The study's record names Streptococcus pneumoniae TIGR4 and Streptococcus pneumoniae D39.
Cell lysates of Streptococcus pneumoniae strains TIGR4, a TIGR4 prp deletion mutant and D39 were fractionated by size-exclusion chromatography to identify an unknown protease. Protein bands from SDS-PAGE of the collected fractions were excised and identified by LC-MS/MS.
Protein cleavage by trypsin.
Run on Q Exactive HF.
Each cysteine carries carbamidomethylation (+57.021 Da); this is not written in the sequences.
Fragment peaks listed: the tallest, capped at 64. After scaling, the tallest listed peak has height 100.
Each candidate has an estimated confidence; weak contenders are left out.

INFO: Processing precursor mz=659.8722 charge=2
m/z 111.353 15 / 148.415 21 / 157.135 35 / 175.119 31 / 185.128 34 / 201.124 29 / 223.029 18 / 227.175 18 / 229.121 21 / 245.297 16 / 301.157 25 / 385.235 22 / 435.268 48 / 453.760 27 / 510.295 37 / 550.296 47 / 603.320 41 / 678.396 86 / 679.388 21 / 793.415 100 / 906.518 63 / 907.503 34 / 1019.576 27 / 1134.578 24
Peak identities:
175.119	y_1
435.268	y_3
550.296	y_4
678.396	y_5
793.415	y_6
906.518	y_7
453.760	y_7^2
1019.576	y_8
510.295	y_8^2
603.320	y_10^2
185.128	b_2
157.135	a_2
227.175	LL internal
Candidates, best first:
  IADLLDKDIFR (99%)
Precursor mass error: +0.5 ppm
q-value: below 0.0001
Organism: Streptococcus pneumoniae
Measured neutral mass: 1317.730 Da